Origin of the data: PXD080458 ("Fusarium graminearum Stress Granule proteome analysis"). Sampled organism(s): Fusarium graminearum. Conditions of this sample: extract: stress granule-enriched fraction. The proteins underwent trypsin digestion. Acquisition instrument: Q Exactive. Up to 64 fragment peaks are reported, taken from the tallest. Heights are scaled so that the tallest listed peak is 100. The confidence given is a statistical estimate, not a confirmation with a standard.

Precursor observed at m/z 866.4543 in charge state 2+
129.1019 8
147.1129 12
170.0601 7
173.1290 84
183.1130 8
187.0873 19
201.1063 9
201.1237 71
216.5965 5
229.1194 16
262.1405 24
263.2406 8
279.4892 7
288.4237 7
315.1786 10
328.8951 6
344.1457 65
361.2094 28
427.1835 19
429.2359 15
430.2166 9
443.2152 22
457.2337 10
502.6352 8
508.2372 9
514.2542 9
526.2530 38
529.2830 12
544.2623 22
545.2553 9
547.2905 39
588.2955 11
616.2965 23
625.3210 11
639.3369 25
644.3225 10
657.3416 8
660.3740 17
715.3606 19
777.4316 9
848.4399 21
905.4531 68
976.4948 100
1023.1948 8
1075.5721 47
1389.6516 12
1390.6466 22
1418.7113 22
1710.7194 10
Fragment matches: 976.4948: y9, 173.1290: a2, 201.1237: b2, 905.4531: y8, 344.1457: internal-IDD, 1075.5721: y10, 547.2905: y4, 526.2530: b5-H2O, 361.2094: y3, 639.3369: b6-H2O, 262.1405: y2, 544.2623: b5, 1418.7113: y13, 443.2152: internal-VIDD, 848.4399: y7, 660.3740: y5, 229.1194: internal-ID, 429.2359: b4, 147.1129: y1, 529.2830: y4-H2O, 457.2337: internal-IDDL, 129.1019: y1-H2O, 657.3416: b6, 183.1130: b2-H2O
Rank 1: TVIDDLVAGGMLWVDK (confidence 99%)
Modifications: none; Chemical formula: C78H126N18O24S; Error: +1.6 ppm; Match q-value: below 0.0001; Source protein: Vacuolar-sorting protein SNF8 (FUG_LOCUS133118, A0A2H3GJY0); Location: 221-236; Order not fixed by the main ion series: T1-V2, G10-M11